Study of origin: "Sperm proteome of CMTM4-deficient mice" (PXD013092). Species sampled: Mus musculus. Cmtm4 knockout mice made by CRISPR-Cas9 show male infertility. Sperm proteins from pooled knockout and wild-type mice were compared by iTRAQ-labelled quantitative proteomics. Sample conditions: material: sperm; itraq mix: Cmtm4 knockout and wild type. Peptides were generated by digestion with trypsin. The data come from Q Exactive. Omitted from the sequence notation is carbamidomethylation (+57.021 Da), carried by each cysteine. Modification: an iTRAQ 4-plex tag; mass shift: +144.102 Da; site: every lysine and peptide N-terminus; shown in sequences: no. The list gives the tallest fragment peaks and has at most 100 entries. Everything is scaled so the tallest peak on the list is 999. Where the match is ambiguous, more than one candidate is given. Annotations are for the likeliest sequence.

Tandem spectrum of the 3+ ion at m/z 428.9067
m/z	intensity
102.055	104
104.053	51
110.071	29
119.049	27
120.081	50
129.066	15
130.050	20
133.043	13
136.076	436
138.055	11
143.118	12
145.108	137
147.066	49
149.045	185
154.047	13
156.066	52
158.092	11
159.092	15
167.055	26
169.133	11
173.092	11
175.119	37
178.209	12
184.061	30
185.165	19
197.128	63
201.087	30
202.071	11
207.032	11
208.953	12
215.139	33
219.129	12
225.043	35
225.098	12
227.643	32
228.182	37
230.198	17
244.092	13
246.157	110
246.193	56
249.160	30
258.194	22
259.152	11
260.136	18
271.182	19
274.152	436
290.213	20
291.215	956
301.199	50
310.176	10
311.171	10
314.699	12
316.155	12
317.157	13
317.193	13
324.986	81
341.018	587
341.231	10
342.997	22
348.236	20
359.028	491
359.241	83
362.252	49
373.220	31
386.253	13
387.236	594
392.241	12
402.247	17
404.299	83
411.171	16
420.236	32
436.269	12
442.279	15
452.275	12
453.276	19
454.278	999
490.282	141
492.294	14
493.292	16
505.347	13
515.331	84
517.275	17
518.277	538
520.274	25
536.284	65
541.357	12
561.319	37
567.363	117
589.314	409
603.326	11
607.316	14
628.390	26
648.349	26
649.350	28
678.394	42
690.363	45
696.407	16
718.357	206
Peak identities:
- y1, 291.215
- y2, 454.278
- y2^2, 227.643
- y3, 567.363
- y4, 696.407
- b1, 274.152
- b2, 387.236
- b3, 518.277
- b4, 589.314
- b5, 718.357
- y2-18, 436.269
- y2-17^2, 219.129
- y4-18, 678.394
- a1, 246.157
- a2, 359.241
- a3, 490.282
- a4, 561.319
- a5, 690.363
- AE-28 internal, 173.092
- AE internal, 201.087
- imm(E), 102.055
- imm(M), 104.053
- imm(Y), 136.076
- intact tag, 145.108
Candidate peptides:
- EIMAEIYK, almost certain
Modifications: only the fixed ones
Elemental formula: C53[13C]6H97N11[15N]2O16S
Theoretical neutral mass: 1283.7039 Da
Mass error: -4.4 ppm
Backbone bonds with an ion: 7 of 7
Protein match: Cathepsin B (Ctsb, P10605)
Residues: 238-245
Taxon: Mus musculus
Precursor neutral mass: 1283.698 Da